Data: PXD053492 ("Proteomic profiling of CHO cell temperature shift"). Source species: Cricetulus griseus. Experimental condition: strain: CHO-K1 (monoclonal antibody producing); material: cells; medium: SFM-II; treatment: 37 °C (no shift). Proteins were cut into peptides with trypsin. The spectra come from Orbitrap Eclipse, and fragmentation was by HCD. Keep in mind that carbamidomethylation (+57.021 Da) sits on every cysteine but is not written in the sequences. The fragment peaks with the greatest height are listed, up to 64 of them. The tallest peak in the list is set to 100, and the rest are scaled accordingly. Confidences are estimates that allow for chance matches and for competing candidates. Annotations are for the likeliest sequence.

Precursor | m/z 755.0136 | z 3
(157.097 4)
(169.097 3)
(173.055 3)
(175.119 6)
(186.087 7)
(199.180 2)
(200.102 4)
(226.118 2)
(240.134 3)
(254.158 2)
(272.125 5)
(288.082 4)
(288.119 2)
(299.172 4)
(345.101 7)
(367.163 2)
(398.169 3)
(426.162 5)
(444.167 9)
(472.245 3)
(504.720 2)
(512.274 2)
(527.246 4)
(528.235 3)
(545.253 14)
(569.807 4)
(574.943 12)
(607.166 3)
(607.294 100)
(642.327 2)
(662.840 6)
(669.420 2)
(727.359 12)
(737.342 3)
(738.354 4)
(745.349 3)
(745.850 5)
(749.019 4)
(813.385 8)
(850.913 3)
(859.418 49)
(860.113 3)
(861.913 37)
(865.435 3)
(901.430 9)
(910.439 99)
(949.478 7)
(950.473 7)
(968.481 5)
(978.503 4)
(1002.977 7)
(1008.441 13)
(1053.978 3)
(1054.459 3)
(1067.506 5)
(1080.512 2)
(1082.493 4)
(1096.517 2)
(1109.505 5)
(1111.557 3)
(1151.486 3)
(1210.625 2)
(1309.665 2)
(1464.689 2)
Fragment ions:
- 175.119: y1 +R
- 669.420: y5
- 569.807: y9++
- 662.840: y10++ +W
- 727.359: y11++ +E
- 813.385: y13++ +GD
- 861.913: y14++ +P
- 910.439: y15++ +P
- 1053.978: y18++ +DGD
- 1082.493: y19++ +G
- 157.097: b2 +VG
- 272.125: b3 +D
- 444.167: b5 +GD
- 512.274: y8-H2O++
- 901.430: y15-H2O++
- 426.162: b5-H2O
- 749.019: prec-H2O+++
- 288.082: int. DGD
- 345.101: int. GDGD
- 367.163: int. GDPP
Likeliest peptide: VGDGDPPGDEWPEQDRLPQR
Match probability: 99%
Other candidates: none close
Mods: none; Mass error: -4.9 ppm; Matched intensity: 42%; Cleavages seen: 11 of 19; Source protein: UbiA prenyltransferase domain-containing protein 1 (Ubiad1, G3IEF0); Residues: 21-40; Species: Cricetulus griseus; Observed mass: 2262.019 Da